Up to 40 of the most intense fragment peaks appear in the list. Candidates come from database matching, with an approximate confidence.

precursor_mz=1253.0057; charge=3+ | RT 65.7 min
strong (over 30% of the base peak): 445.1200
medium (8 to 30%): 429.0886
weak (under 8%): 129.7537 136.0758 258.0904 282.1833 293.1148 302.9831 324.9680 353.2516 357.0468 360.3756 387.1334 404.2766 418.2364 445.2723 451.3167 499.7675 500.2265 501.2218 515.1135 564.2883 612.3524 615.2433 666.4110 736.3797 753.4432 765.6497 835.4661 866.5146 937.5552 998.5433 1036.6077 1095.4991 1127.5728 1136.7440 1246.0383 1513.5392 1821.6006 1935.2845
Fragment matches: 136.0758 -> immonium Y | 404.2766 -> b1 | 451.3167 -> y1 | 666.4110 -> y3 | 736.3797 -> b4 | 753.4432 -> y4 | 835.4661 -> b5 | 866.5146 -> y5 | 937.5552 -> y6 | 998.5433 -> b6 | 1036.6077 -> y7 | 1127.5728 -> b7
Interpretation: (+304.21)-VAM(+15.99)NVYELSSAAGLPC(+57.02)EIDPALVVALSSQK(+304.21)
Confidence in the match: probable
Next best: none
Mods: an iTRAQ 8-plex tag on the N-terminus, oxidation on M3, carbamidomethylation on C16 and an iTRAQ 8-plex tag on K30; Theoretical neutral mass: 3755.9939 Da; Matched intensity: 16%; Bonds covered: 11 of 29; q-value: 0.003; Order taken from the database: A2-N4, L8-V23, S28-Q29

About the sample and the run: Derived from Rattus rattus. Sample conditions: material: INS-1E insulinoma cells; strain: INS-1E. Enzyme used for proteolysis: trypsin. Spectra were recorded on LTQ Orbitrap Velos using HCD fragmentation.